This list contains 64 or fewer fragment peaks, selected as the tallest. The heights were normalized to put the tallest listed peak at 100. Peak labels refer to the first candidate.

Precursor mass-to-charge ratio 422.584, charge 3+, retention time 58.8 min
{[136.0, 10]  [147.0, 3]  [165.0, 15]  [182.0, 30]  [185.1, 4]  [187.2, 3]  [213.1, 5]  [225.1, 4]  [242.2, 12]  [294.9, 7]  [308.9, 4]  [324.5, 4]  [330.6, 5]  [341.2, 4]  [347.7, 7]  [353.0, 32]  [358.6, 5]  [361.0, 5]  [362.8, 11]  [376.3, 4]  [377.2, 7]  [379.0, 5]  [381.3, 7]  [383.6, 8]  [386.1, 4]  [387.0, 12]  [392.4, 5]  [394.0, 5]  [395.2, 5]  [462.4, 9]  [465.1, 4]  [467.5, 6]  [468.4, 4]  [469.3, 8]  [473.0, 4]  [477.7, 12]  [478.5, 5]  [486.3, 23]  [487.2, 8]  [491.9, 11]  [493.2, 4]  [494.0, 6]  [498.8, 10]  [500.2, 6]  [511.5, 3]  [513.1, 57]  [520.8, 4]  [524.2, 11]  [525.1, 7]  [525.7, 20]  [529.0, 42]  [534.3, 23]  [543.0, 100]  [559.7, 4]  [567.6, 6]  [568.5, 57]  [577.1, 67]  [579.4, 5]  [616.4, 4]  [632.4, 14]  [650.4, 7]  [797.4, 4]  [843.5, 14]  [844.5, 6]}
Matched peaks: {"182.0": "y1", "579.4": "y4", "650.4": "y5", "797.4": "y6", "513.1": "y8^2", "577.1": "y9^2", "242.2": "b2", "469.3": "b4", "616.4": "b5", "843.5": "b7", "486.3": "b8^2", "543.0": "b9^2", "225.1": "b2-17", "477.7": "b8-18^2 or b8-17^2", "534.3": "b9-17^2 or b9-18^2", "136.0": "immonium Y", "844.5": "b7 13C"}
Peptide call: IQKVFARQIY (99%)
PTMs: none; Molecular formula: C60H96N16O14; Calculated mass: 1264.7292 Da; Bonds covered: 8 of 9; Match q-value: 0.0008; Stretches of unproven order: K3-V4

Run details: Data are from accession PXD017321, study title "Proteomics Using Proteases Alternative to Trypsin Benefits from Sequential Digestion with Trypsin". Taxonomy: Schizosaccharomyces pombe OY26. The sample: strain: oy26; material: whole cell lysate; extract: in-gel digest with AspN. Proteolysis: Asp-N. Spectra were acquired by CID fragmentation; the instrument was LTQ Orbitrap Elite. Expect fragment mass errors of up to 0.5 m/z.